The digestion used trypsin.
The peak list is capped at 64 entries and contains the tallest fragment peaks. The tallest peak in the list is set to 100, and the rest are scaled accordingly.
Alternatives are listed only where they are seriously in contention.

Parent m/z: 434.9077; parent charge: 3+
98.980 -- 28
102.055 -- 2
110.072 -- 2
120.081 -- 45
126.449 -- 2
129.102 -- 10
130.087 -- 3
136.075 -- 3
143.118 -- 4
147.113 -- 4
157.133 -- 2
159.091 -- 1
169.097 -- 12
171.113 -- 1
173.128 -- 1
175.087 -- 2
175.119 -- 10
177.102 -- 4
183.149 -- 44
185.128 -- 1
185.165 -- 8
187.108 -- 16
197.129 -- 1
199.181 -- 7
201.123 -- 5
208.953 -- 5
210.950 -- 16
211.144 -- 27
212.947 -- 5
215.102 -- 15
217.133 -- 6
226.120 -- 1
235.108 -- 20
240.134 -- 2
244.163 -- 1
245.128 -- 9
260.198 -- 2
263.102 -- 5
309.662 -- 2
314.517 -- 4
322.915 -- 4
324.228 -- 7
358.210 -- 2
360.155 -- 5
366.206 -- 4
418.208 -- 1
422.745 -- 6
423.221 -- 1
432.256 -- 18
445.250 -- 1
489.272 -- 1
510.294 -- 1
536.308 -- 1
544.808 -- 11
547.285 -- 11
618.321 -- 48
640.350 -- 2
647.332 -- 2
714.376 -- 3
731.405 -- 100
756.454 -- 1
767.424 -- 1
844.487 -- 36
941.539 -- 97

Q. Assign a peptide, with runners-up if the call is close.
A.
1) VDFPIIADKER	99%

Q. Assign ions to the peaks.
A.
- y1, 175.12
- y3, 432.26
- y4, 547.29
- y5, 618.32
- y5++, 309.66
- y6, 731.41
- y6++, 366.21
- y7, 844.49
- y7++, 422.75
- y8, 941.54
- y8+++, 314.52
- y9++, 544.81
- b2, 215.10
- y6-NH3, 714.38
- a2, 187.11
- int(IA-CO), 157.13
- int(PI-CO), 183.15
- int(IA), 185.13
- int(PI), 211.14
- int(FP-CO), 217.13
- int(DF-CO), 235.11
- int(FP), 245.13
- int(DF), 263.10
- int(PII), 324.23
- int(FPI), 358.21
- int(DFP), 360.16
- int(PIIAD), 510.29
- imm E, 102.06
- imm F, 120.08